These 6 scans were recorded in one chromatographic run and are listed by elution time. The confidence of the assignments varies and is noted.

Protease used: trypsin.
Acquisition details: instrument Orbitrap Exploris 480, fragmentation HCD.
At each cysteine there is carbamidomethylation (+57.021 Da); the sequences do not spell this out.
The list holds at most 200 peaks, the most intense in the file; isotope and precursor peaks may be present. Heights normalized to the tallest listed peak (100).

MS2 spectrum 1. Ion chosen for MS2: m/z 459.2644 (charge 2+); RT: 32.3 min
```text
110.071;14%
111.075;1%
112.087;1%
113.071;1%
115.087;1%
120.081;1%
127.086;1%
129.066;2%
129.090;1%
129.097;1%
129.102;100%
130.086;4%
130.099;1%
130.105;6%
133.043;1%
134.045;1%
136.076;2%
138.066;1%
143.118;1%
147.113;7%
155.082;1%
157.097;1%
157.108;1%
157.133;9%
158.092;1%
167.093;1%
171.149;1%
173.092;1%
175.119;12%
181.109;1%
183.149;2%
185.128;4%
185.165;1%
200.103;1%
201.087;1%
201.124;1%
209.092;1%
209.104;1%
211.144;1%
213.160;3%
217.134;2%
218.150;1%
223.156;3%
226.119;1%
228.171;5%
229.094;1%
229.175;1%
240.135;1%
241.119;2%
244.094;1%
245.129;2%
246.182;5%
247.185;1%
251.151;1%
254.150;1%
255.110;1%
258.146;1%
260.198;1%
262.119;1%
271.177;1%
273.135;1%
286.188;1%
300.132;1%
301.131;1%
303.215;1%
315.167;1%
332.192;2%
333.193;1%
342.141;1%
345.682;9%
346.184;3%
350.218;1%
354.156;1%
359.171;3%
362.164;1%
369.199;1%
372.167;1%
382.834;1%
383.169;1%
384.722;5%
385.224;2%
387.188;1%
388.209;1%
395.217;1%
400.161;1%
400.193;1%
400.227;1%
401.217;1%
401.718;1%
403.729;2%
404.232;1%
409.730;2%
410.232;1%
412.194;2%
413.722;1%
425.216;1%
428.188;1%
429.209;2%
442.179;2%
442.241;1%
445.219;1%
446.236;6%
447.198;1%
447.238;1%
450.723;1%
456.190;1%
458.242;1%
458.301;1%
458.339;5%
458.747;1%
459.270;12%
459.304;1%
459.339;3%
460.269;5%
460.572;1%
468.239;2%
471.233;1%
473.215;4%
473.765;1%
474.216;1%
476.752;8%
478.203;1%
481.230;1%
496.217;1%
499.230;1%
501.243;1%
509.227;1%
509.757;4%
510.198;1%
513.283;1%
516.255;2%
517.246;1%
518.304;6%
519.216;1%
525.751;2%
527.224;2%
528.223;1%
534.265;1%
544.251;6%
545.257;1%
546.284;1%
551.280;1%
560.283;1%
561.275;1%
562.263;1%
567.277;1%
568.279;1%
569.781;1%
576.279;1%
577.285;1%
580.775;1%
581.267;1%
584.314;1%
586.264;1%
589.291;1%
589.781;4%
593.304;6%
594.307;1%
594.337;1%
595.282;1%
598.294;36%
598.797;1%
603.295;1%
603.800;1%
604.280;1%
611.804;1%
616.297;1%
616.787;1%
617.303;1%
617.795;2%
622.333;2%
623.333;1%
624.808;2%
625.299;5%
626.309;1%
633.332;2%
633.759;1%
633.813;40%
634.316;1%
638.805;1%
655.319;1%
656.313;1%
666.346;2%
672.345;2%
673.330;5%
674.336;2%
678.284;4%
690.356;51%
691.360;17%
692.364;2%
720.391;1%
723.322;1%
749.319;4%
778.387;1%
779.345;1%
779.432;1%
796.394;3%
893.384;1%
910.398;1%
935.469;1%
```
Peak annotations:
147.113,y1
218.150,y2
332.192,y3
446.236,y4
593.304,y5
690.356,y6
345.682,y6²⁺
409.730,y7²⁺
228.171,b2
129.102,y1-H2O
130.086,y1-NH3
201.124,y2-NH3
315.167,y3-NH3
429.209,y4-NH3
576.279,y5-NH3
673.330,y6-NH3
401.217,y7-NH3²⁺
211.144,b2-NH3
300.132,internal NNA
359.171,internal PFN
447.198,internal FNNA
473.215,internal PFNN
544.251,internal PFNNA
120.081,immonium F
130.105,y1-H2O 13C
229.175,b2 13C
333.193,y3 13C
346.184,y6²⁺ 13C
401.718,y7-NH3²⁺ 13C
410.232,y7²⁺ 13C
447.238,y4 13C
474.216,internal PFNN 13C
545.257,internal PFNNA 13C
577.285,y5-NH3 13C
594.307,y5 13C
674.336,y6-NH3 13C
691.360,y6 13C
692.364,y6 13C2
Interpretation: VKPFNNAK (prob. 0.95)
Mass error: +1.3 ppm; Explained intensity: 44%; Neutral mass: 916.514 Da

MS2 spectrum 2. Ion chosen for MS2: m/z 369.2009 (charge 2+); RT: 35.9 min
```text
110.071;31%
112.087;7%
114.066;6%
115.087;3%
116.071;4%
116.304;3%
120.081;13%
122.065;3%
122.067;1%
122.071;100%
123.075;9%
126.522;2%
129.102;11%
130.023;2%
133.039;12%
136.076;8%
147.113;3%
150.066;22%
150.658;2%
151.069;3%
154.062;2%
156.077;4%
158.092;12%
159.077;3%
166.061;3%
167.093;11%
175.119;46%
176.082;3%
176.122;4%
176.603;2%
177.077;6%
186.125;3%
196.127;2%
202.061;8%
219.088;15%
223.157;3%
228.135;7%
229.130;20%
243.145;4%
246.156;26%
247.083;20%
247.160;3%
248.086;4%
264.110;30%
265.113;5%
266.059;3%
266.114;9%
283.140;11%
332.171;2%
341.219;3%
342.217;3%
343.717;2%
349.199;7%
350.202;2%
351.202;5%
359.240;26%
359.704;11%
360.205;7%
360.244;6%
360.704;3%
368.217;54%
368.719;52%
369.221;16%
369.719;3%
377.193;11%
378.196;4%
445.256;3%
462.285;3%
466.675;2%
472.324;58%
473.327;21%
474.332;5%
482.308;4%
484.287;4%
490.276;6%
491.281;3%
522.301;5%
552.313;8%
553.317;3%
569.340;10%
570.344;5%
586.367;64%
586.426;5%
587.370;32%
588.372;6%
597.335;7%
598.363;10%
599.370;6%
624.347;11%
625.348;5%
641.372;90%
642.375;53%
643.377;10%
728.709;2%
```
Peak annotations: no ion series assigned
Interpretation: no reliable match
Neutral mass: 736.387 Da

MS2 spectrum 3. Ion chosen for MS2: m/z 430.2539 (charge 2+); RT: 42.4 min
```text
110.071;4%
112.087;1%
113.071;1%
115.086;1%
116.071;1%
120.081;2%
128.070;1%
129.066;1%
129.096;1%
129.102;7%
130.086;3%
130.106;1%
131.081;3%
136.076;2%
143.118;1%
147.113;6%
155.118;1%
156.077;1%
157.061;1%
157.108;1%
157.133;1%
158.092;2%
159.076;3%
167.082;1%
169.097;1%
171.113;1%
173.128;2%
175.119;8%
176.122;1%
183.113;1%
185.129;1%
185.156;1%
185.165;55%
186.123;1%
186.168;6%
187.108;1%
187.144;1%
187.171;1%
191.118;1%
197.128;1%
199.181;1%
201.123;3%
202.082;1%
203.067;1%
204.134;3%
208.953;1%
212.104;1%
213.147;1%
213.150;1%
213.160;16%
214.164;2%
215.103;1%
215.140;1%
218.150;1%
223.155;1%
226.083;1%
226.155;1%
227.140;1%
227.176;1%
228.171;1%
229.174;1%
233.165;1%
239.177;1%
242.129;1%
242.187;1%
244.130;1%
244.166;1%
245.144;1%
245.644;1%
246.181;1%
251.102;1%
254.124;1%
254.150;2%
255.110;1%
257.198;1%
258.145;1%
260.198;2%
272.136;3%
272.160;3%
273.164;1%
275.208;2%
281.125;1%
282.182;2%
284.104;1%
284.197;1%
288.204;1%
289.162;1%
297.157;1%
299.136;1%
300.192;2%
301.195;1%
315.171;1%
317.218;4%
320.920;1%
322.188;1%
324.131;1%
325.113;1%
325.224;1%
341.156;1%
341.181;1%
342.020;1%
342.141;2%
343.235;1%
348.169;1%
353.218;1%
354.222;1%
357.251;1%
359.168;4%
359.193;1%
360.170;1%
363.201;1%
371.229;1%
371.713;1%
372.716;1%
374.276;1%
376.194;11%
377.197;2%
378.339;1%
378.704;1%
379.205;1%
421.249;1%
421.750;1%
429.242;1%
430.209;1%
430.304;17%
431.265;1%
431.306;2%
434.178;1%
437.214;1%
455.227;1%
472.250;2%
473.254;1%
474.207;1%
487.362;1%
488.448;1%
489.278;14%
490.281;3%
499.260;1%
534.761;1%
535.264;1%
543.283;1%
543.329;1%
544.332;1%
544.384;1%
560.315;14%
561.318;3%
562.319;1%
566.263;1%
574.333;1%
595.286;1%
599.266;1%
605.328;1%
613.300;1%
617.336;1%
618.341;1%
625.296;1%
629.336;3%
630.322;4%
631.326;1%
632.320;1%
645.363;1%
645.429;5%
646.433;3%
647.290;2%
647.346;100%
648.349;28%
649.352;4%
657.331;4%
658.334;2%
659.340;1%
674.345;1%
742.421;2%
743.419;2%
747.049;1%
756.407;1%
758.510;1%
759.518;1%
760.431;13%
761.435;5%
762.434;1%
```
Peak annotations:
175.119,y1
289.162,y2
376.194,y3
489.278,y4
245.144,y4²⁺
560.315,y5
647.346,y6
760.431,y7
213.160,b2
300.192,b3
371.229,b4
157.108,y1-H2O
158.092,y1-NH3
272.136,y2-NH3
359.168,y3-NH3
472.250,y4-NH3
543.283,y5-NH3
629.336,y6-H2O
630.322,y6-NH3
315.171,y6-H2O²⁺
742.421,y7-H2O
371.713,y7-H2O²⁺
282.182,b3-H2O
353.218,b4-H2O
185.165,a2
343.235,a4
421.249,precursor-H2O²⁺
131.081,internal SA-CO
157.133,internal AI-CO
159.076,internal SA
173.128,internal LS-CO
183.113,internal LS-H2O
185.129,internal AI
201.123,internal LS
202.082,internal SN
254.150,internal LSA-H2O
272.160,internal LSA
359.193,internal SAIS
112.087,immonium R-NH3
176.122,y1 13C
186.168,a2 13C
187.171,a2 13C2
214.164,b2 13C
245.644,y4²⁺ 13C
273.164,internal LSA 13C
301.195,b3 13C
354.222,b4-H2O 13C
360.170,y3-NH3 13C
377.197,y3 13C
421.750,precursor-H2O²⁺ 13C
473.254,y4-NH3 13C
490.281,y4 13C
561.318,y5 13C
562.319,y5 13C2
631.326,y6-NH3 13C
648.349,y6 13C
649.352,y6 13C2
743.419,y7-H2O 13C
761.435,y7 13C
762.434,y7 13C2
Interpretation: VLSAISNR (prob. 0.99)
Mass error: +1.1 ppm; Explained intensity: 74%; Neutral mass: 858.493 Da

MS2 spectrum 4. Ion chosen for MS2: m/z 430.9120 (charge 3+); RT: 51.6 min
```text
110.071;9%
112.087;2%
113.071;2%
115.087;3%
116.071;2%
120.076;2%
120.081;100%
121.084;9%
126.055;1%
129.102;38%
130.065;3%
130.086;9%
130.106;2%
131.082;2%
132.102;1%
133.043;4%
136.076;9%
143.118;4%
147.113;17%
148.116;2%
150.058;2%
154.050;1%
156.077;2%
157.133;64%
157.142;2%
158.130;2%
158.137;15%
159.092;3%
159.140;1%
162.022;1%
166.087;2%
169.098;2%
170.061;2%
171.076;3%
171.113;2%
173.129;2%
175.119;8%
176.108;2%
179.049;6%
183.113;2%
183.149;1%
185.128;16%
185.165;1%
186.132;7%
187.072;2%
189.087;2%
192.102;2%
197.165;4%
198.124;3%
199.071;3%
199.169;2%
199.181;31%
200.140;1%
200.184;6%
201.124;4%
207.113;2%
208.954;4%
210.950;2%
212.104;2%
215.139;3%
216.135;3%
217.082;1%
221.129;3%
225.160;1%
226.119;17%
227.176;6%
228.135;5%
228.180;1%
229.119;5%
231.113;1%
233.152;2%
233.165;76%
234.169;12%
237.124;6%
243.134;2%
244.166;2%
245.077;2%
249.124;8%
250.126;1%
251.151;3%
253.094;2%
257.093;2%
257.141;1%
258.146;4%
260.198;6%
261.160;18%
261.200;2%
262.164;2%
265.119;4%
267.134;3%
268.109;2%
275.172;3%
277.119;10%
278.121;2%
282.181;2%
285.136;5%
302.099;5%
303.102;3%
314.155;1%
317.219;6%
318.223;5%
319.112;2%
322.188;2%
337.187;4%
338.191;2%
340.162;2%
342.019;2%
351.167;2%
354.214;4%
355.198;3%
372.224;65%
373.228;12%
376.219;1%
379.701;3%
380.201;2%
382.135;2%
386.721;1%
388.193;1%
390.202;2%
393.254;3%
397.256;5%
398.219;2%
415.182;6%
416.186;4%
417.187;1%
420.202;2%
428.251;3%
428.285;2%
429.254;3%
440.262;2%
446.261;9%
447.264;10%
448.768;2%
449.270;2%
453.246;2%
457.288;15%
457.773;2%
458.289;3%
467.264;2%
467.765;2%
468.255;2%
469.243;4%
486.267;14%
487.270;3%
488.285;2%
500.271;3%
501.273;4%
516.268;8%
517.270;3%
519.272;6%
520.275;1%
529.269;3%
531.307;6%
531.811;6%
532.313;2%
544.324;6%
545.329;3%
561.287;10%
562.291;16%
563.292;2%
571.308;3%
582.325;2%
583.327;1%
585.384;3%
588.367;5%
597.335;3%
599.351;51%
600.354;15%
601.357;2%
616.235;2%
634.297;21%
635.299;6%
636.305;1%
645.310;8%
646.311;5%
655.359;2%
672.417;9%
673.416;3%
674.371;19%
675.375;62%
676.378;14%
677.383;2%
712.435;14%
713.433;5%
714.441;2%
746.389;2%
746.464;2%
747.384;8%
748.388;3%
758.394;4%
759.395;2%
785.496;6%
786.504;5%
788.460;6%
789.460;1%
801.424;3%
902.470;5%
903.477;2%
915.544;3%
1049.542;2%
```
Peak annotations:
147.113,y1
260.198,y2
397.256,y3
544.324,y4
801.424,y6
902.470,y7
1049.542,y8
516.268,b8²⁺
129.102,y1-H2O
130.086,y1-NH3
655.359,y5-NH3
225.160,b2-NH3
372.224,b3-NH3
398.219,internal FHL
110.071,immonium H
120.081,immonium F
121.084,immonium F 13C
130.106,y1-H2O 13C
148.116,y1 13C
261.200,y2 13C
373.228,b3-NH3 13C
545.329,y4 13C
903.477,y7 13C
Interpretation: KIFTEQFHLK (prob. 0.75)
Neutral mass: 1289.714 Da

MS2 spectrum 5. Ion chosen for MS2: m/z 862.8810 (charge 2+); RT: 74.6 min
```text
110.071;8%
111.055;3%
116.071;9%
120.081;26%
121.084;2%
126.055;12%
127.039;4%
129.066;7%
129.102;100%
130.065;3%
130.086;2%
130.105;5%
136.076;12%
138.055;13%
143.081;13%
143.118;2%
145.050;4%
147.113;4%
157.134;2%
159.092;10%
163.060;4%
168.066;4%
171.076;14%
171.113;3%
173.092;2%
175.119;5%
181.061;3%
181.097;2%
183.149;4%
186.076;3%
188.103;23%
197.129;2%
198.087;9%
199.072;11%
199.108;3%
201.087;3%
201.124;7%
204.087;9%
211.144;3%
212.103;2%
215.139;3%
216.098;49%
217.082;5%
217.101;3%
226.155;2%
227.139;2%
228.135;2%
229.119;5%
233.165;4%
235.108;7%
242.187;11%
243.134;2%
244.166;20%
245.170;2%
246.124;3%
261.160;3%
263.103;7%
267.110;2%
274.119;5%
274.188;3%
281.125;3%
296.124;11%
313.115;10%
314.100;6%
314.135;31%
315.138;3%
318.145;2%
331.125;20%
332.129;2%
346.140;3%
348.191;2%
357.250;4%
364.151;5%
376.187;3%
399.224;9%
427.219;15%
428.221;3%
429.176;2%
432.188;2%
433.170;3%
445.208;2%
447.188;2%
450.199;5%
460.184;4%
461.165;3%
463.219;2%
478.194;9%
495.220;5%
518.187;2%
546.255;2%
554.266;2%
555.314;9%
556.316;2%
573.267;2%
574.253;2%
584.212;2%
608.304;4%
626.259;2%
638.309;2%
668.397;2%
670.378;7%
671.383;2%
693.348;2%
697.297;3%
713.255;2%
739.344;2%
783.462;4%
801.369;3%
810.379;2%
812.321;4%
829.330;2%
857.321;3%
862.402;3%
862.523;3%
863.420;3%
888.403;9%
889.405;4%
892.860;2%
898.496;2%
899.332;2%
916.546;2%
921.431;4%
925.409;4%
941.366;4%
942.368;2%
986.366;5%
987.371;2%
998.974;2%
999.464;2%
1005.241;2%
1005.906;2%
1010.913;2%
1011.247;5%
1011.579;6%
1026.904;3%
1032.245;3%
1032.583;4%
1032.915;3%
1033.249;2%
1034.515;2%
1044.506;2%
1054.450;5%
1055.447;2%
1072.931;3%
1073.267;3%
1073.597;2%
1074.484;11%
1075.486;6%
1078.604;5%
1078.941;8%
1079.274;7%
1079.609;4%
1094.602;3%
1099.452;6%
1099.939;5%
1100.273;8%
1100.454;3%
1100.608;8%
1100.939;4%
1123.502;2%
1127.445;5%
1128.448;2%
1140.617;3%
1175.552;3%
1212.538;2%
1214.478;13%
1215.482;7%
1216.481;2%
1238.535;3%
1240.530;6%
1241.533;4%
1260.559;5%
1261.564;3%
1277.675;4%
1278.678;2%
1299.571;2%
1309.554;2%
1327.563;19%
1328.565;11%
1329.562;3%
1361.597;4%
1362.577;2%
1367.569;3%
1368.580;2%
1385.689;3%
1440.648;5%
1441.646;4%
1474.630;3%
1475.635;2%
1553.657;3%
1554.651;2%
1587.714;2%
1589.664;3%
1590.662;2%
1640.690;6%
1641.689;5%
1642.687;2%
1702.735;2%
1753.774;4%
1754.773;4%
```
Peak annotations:
175.119,y1
638.309,y5
801.369,y6
888.403,y7
1074.484,y8
1260.559,y9
201.087,b2
364.151,b3
346.140,b3-H2O
447.188,b4-H2O
173.092,a2
120.081,immonium F
136.076,immonium Y
159.092,immonium W
121.084,immonium F 13C
889.405,y7 13C
1075.486,y8 13C
1261.564,y9 13C
Interpretation: EAYTWWSYMFNAR (prob. 0.85)
Mass error: +1.2 ppm; Explained intensity: 10%; Neutral mass: 1723.747 Da

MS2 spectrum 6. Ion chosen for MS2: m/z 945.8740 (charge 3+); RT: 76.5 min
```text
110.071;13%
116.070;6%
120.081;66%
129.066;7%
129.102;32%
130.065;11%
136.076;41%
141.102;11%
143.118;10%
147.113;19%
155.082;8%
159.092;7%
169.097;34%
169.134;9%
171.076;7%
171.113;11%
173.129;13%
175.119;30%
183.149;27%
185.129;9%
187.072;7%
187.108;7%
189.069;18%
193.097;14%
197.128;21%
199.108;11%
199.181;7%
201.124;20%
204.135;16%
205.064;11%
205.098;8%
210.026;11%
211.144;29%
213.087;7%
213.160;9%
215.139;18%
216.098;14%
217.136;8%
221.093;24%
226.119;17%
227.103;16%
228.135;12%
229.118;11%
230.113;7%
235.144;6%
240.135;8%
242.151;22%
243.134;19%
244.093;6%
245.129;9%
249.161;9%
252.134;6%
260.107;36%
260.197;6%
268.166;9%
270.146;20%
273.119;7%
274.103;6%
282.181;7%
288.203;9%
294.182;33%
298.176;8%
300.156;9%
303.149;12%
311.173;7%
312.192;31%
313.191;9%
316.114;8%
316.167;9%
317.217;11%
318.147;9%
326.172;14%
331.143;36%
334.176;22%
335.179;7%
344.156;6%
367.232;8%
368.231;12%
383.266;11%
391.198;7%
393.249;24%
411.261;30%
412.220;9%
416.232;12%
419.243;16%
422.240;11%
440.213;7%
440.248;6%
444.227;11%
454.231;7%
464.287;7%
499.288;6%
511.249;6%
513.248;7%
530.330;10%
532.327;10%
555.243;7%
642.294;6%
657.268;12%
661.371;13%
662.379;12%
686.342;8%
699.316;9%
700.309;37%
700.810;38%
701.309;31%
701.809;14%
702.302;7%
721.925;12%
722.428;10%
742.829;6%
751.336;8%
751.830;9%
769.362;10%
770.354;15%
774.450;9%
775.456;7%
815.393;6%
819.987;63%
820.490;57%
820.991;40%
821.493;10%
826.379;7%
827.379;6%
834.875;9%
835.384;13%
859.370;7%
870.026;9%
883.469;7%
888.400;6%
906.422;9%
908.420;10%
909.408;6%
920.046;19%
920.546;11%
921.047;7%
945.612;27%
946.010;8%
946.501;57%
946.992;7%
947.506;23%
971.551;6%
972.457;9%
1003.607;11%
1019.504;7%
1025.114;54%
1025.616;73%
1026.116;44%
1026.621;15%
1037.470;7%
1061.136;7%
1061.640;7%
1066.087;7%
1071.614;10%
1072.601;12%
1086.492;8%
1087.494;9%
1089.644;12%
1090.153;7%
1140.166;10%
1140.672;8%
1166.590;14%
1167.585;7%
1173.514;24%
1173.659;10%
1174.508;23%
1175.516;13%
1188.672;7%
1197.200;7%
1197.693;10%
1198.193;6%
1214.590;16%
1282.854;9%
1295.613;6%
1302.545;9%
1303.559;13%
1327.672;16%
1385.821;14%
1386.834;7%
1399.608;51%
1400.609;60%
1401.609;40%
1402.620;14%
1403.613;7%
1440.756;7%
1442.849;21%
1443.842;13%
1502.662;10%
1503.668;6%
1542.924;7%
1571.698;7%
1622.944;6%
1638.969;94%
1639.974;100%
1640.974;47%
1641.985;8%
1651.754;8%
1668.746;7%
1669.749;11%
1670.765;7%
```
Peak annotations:
147.113,y1
204.135,y2
317.217,y3
530.330,y5
1003.607,y9
1385.821,y13
1442.849,y14
721.925,y14²⁺
1638.969,y16
819.987,y16²⁺
920.046,y18²⁺
1025.114,y20²⁺
189.069,b2
260.107,b3
331.143,b4
444.227,b5
129.102,y1-H2O
187.108,y2-NH3
642.294,b7-NH3
699.316,b8-NH3
769.362,b9-H2O
770.354,b9-NH3
303.149,a4
416.232,a5
226.119,internal GAP
230.113,internal TGA
252.134,internal PAT-H2O
270.146,internal PAT
273.119,internal NTG
282.181,internal API
294.182,internal PIT-H2O
298.176,internal TVP
312.192,internal PIT
344.156,internal NTGA
411.261,internal PITV
422.240,internal PVGPA
440.248,internal PATLG
120.081,immonium F
722.428,y14²⁺ 13C
820.490,y16²⁺ 13C
820.991,y16²⁺ 13C2
821.493,y16²⁺ 13C3
920.546,y18²⁺ 13C
921.047,y18²⁺ 13C2
1025.616,y20²⁺ 13C
1026.116,y20²⁺ 13C2
1026.621,y20²⁺ 13C3
1386.834,y13 13C
1443.842,y14 13C
1639.974,y16 13C
1640.974,y16 13C2
1641.985,y16 13C3
Interpretation: GMAALNTGAPITVPVGPATLGRIFNVLGK (prob. 0.90)
Mass error: +5.7 ppm; Explained intensity: 40%; Neutral mass: 2834.600 Da